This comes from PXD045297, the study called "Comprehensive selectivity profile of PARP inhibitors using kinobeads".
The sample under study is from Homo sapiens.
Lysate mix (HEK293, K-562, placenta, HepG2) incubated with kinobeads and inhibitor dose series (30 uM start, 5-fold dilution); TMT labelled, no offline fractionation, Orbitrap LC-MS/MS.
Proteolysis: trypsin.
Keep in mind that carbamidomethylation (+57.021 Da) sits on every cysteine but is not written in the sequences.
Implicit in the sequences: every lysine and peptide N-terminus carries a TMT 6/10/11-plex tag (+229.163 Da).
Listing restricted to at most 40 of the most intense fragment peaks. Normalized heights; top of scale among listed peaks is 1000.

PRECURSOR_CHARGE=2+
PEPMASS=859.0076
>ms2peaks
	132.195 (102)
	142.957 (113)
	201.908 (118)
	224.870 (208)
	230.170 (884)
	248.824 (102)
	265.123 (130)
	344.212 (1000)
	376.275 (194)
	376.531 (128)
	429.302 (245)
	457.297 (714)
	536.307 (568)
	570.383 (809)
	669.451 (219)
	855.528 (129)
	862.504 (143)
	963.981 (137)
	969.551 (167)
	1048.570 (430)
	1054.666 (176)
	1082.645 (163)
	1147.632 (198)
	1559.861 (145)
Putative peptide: NILVGENLVCK (almost certain, 99%)
PTMs: only the fixed ones
Elemental formula: C70[13C]8H135N17[15N]2O21S
Precursor mass error: -0.2 ppm
Share of listed intensity explained: 81%
Peptide ends: one end was not made by the enzyme
Residues whose order the peaks leave open: G5-E6
Fragment ions:
m/z 230.170: whole tag
m/z 344.212: b1
m/z 376.275: y1
m/z 429.302: a2
m/z 457.297: b2
m/z 536.307: y2
m/z 570.383: b3
m/z 669.451: b4
m/z 855.528: b6
m/z 862.504: y5
m/z 969.551: b7
m/z 1048.570: y7
m/z 1082.645: b8
m/z 1147.632: y8